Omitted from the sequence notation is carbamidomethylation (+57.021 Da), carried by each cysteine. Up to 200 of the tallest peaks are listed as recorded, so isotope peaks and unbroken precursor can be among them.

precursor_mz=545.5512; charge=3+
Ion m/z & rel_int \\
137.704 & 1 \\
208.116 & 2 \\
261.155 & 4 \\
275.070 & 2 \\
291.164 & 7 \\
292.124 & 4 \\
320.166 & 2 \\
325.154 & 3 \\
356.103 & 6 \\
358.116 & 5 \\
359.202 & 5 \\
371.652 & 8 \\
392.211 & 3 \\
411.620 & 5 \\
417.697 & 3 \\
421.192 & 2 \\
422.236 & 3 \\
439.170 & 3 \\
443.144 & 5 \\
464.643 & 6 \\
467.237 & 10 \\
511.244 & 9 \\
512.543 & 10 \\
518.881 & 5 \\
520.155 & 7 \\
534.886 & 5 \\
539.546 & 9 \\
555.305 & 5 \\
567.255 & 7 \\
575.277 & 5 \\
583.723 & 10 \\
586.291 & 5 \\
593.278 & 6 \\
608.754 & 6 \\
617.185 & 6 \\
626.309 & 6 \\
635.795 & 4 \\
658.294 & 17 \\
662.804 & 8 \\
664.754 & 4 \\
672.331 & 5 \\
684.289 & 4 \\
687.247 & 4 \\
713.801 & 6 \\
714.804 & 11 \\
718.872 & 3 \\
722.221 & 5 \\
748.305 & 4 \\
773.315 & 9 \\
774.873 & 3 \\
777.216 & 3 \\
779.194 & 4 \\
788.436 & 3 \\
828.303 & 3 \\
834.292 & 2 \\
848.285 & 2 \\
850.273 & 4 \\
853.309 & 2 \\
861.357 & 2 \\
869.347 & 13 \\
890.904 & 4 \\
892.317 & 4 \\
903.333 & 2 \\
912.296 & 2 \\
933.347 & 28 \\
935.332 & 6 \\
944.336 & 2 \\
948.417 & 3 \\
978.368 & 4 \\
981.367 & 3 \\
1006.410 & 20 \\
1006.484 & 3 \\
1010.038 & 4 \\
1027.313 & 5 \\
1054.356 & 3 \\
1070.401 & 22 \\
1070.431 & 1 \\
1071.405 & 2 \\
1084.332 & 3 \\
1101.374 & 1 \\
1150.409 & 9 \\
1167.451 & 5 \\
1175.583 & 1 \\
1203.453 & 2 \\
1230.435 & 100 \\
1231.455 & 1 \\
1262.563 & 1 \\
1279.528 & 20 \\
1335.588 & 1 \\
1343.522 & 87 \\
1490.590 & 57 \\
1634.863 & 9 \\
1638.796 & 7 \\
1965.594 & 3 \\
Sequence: GSFICHCDM[Oxidation]GYSGK
Certainty: 0.99
Other candidates: none found
PTMs: oxidation on M9
Precursor error: -0.3 ppm
Source protein: Fibrillin-1 (FBN1, P35555)
Species: Homo sapiens
Precursor neutral mass: 1633.632 Da
Ion assignments:
- 291.16: y3+
- 292.12: b3+
- 421.19: internal FIC
- 511.24: y5+
- 539.55: parent-H2O+++
- 658.29: y6+
- 684.29: b6-H2O+
- 773.32: y7+
- 869.35: y8-CH4SO+
- 933.35: y8+
- 1006.41: y9-CH4SO+
- 1070.40: y9+
- 1071.41: y9+ iso1
- 1230.44: y10+
- 1279.53: y11-CH4SO+
- 1343.52: y11+
- 1490.59: y12+

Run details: Biological source: Homo sapiens. Enzyme used for proteolysis: trypsin. The experiment used timsTOF Pro as its mass spectrometer. Fragment peaks have been charge-reduced to 1+ wherever their charge could be determined.